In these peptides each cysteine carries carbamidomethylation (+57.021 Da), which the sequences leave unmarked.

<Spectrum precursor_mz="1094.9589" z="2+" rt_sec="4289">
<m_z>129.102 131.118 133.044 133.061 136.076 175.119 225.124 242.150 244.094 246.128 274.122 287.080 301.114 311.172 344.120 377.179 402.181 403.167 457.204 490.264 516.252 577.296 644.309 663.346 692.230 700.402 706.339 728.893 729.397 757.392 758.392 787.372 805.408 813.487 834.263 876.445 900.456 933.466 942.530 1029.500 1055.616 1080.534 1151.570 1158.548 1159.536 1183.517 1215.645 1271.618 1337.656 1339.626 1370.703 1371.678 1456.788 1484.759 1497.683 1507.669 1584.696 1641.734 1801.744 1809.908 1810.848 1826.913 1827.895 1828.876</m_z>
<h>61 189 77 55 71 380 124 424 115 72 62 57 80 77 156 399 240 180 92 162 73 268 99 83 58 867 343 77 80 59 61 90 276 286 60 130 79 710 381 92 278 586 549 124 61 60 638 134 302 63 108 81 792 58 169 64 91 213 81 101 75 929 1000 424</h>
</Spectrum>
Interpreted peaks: 175.12 is y(1), 377.18 is y(3), 490.26 is y(4), 577.30 is y(5), 706.34 is y(6), 805.41 is y(7), 876.45 is y(8), 933.47 is y(9), 1080.53 is y(10), 1151.57 is y(11), 1337.66 is y(12), 1497.68 is y(13), 1641.73 is y(15), 244.09 is b(2), 301.11 is b(3), 692.23 is b(7), 133.04 is immonium C(cam)
Plausible peptides:
1) DQGSCGSCWAFGAVESISDR, confident, 99%
Modifications: only the fixed ones | Theoretical neutral mass: 2187.8950 Da | Precursor mass error: +3.8 ppm | Share of listed intensity explained: 34% | Protein match: Cathepsin B (ctsbb, A4FUN3) | Measured neutral mass: 2187.903 Da | Stretches of unproven order: D1-Q2, S4-C5, G6-S7, S18-D19

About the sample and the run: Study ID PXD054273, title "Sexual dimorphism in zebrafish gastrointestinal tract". Sample origin: Danio rerio. Experimental condition: material: gastrointestinal tract. Cleaved with trypsin. Fragmentation was carried out by HCD, with Q Exactive HF as the instrument.